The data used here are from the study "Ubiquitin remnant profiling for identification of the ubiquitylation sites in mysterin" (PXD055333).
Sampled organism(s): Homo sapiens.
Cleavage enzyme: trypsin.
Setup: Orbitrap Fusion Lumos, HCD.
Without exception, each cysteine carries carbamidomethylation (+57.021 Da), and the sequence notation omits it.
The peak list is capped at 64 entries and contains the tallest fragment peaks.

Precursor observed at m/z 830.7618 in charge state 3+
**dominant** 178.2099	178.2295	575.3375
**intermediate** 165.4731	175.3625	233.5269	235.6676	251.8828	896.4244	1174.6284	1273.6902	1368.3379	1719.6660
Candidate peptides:
  GLDKVM[+15.9949]ETQAQVDELK[+114.0429]GIMVR: 0.60
Observed mass: 2489.264 Da
Labelled peaks: 575.34 = y5+; 1174.63 = y9+; 1273.69 = y10+